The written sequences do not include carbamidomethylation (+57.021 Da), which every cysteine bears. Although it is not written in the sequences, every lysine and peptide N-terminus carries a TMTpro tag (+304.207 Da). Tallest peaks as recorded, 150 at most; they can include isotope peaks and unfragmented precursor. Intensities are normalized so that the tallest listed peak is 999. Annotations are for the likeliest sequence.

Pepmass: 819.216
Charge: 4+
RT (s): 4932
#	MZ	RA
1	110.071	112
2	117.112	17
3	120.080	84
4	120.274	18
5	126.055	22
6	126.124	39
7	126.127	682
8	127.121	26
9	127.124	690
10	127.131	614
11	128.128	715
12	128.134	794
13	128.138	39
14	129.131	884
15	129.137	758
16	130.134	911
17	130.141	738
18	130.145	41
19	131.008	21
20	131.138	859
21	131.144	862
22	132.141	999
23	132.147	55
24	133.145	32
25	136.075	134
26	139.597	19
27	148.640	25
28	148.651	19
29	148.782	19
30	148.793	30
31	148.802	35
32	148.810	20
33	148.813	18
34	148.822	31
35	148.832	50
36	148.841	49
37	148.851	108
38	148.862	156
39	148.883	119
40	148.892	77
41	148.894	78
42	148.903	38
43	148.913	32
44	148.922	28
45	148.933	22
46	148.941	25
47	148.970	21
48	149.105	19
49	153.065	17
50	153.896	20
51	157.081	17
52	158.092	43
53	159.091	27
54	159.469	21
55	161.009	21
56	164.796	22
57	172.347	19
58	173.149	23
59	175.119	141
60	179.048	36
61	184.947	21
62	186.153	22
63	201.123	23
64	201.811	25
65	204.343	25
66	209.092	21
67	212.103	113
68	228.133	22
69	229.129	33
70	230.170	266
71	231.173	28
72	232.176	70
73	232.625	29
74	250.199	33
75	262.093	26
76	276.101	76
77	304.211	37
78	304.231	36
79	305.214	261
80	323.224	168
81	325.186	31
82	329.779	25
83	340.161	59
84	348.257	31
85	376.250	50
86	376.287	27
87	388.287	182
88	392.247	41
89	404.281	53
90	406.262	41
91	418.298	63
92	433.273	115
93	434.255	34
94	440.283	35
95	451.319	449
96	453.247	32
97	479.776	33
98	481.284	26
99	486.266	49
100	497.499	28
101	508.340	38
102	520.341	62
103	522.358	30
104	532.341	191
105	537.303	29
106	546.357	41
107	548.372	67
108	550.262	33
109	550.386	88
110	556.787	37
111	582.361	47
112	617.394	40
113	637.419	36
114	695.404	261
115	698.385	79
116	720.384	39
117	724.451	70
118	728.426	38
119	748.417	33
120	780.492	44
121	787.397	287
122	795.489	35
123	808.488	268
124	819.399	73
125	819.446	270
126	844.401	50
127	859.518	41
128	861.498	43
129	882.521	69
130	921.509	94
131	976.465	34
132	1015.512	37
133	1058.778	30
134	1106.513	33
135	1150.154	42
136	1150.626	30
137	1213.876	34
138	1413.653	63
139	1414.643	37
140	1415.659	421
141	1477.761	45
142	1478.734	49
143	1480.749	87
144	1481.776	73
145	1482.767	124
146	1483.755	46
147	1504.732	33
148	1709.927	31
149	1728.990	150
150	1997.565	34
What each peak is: 451.319 y1+ +K; 550.386 y2+ +V; 637.419 y3+ +S; 724.451 y4+ +S; 795.489 y5+ +A; 882.521 y6+ +S; 433.273 b1+ +Q; 532.341 b2+ +V; 695.404 b3+ +Y; 808.488 b4+ +I; 1728.990 b9+; 780.492 a4+; 325.186 int(IPN); 340.161 int(PNQ); 453.247 int(PNQI); 921.509 int(PNYNK); 136.075 Imm-Y; 305.214 intact tag; 126.124 tag reporter; 126.127 tag reporter; 127.121 tag reporter; 127.124 tag reporter; 127.131 tag reporter; 128.128 tag reporter; 128.134 tag reporter; 128.138 tag reporter; 129.131 tag reporter; 129.137 tag reporter; 130.134 tag reporter; 130.141 tag reporter; 130.145 tag reporter; 131.138 tag reporter; 131.144 tag reporter; 132.141 tag reporter; 132.147 tag reporter; 133.145 tag reporter
Likeliest peptide: QVYIPNYNKPNPNQISASSVK
Certainty: very high
Alternatives: -
Molecular formula: C129[13C]21H240N32[15N]6O42; Matched intensity: 66%; Bonds covered: 11 of 20; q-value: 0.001; Species: Mus musculus; Precursor neutral mass: 3272.835 Da

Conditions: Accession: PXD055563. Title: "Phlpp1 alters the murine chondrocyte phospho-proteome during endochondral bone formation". The sample derives from Mus musculus. Recorded for this sample: material: chondrocytes; extract: total protein (unenriched); fraction: 05. Protein digestion was performed with trypsin. Recorded on Orbitrap Fusion Lumos.